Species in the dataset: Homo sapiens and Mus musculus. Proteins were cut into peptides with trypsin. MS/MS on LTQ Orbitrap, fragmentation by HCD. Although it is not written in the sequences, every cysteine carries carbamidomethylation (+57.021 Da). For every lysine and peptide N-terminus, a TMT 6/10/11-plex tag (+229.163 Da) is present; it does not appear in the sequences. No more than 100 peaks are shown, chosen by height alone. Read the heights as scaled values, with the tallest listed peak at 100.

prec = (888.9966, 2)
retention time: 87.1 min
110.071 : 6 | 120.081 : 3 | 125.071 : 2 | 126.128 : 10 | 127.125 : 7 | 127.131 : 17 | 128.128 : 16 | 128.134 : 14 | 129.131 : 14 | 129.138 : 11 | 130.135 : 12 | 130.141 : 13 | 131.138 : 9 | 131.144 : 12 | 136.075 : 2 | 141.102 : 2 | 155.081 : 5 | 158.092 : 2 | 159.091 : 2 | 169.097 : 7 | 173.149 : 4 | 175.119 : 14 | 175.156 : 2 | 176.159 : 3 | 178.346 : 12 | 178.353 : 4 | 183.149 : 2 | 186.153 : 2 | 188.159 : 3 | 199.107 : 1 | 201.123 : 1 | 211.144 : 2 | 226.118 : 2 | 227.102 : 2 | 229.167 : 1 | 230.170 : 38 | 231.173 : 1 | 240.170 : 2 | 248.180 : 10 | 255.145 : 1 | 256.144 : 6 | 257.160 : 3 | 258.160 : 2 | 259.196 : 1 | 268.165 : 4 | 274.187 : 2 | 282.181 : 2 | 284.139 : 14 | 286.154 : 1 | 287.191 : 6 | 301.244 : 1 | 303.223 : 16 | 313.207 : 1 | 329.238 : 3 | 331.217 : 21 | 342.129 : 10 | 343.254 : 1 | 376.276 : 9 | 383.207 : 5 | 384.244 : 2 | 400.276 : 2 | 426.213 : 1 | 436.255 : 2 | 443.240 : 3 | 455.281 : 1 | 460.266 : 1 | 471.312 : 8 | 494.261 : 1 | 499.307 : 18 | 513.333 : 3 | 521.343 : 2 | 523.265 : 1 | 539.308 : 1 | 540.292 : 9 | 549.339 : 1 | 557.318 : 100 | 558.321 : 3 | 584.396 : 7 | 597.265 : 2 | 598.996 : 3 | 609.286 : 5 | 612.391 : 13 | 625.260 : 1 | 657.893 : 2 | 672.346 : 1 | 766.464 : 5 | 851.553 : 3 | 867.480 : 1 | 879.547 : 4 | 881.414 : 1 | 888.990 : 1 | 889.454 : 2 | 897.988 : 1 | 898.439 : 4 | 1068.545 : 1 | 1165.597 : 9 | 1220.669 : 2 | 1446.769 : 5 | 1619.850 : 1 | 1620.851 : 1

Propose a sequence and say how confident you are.
TPALPGLPEDPWVR (secure, 99%)

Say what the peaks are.
126.128 [tag reporter] | 127.125 [tag reporter] | 127.131 [tag reporter] | 128.128 [tag reporter] | 128.134 [tag reporter] | 129.131 [tag reporter] | 129.138 [tag reporter] | 130.135 [tag reporter] | 130.141 [tag reporter] | 131.138 [tag reporter] | 131.144 [tag reporter] | 141.102 [int PA-28] | 155.081 [int PG] | 158.092 [y(1)-17] | 159.091 [immonium W] | 169.097 [int PA] | 175.119 [y(1)] | 183.149 [int LP-28] | 199.107 [int PE-28] | 211.144 [int LP] | 227.102 [int PE] | 230.170 [whole tag] | 231.173 [whole tag 13C] | 256.144 [int PW-28] | 257.160 [y(2)-17] | 258.160 [int WV-28] | 268.165 [int LPG] | 274.187 [y(2)] | 282.181 [int PAL] | 284.139 [int PW] | 286.154 [int WV] | 303.223 [a(1)] | 331.217 [b(1)] | 342.129 [int PED] | 383.207 [int PWV] | 400.276 [a(2)] | 436.255 [int PALPG] | 443.240 [y(3)-17] | 460.266 [y(3)] | 471.312 [a(3)] | 494.261 [int PGLPE] | 499.307 [b(3)] | 539.308 [y(4)-18] | 540.292 [y(4)-17] | 549.339 [int PALPGL] | 557.318 [y(4)] | 558.321 [y(4) 13C] | 584.396 [a(4)] | 609.286 [int PGLPED] | 612.391 [b(4)] | 625.260 [int PEDPW] | 672.346 [y(5)] | 766.464 [b(6)] | 851.553 [a(7)] | 879.547 [b(7)] | 881.414 [y(7)-17] | 888.990 [precursor(2+)] | 898.439 [y(7)] | 1068.545 [y(9)] | 1165.597 [y(10)] | 1220.669 [b(10)] | 1446.769 [y(13)]